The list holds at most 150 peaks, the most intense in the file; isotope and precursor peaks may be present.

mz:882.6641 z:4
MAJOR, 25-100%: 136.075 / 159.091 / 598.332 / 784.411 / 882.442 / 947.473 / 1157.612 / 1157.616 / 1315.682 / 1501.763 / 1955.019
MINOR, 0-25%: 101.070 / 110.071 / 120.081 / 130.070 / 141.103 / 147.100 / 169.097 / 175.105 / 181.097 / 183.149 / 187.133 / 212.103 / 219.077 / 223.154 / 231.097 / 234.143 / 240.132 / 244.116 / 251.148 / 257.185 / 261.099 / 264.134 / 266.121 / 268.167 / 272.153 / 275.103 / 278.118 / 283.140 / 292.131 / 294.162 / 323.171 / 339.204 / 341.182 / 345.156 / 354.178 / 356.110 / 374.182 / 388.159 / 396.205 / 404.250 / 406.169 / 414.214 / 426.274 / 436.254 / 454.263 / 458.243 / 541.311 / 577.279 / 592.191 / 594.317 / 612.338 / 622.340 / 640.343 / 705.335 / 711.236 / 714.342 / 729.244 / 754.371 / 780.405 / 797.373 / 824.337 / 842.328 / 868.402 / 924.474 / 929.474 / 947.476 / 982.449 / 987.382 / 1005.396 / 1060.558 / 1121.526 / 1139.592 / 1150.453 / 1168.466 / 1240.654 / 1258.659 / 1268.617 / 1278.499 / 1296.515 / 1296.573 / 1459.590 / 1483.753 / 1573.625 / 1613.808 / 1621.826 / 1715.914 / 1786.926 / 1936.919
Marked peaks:
imm Q 101.070
imm H 110.071
imm Y 136.075
int PA-CO 141.103
imm W 159.091
int PA 169.097
int NP 212.103
int HL-CO 223.154
a2+ 231.097
y2+ 234.143
int PAA 240.132
int HL 251.148
int YQ-CO 264.134
int NPA 283.140
int YQ 292.131
int PAAT 341.182
int WGT 345.156
int NPAA 354.178
b3-H2O+ 356.110
y4+ 404.250
int HLY 414.214
int PAATI 454.263
int TIWG 458.243
y5+ 541.311
int HLYY 577.279
b4+ 592.191
y6+ 598.332
int PAATIW 640.343
b5-H2O+ 711.236
b5+ 729.244
int PLYWGH 754.371
y7+ 784.411
b6+ 842.328
y8+ 947.473
b7-H2O+ 987.382
b7+ 1005.396
y9+ 1060.558
y10-H2O+ 1139.592
b8-H2O+ 1150.453
y10+ 1157.612
b8+ 1168.466
y11-H2O+ 1240.654
y11+ 1258.659
b9-H2O+ 1278.499
b9+ 1296.515
y12+ 1315.682
b10+ 1459.590
y13-H2O+ 1483.753
y13+ 1501.763
b11+ 1573.625
y15+ 1715.914
y16+ 1786.926
y18+ 1955.019
Peptide: EEDW(diox)HLYYQYNPAATIWGTPLYWGHAVSK (probable, 90%)
PTMs: dioxidation on W4; Elemental formula: C167H223N39O47; Bonds covered: 21 of 28; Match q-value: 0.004

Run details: Proteins were cut into peptides with trypsin.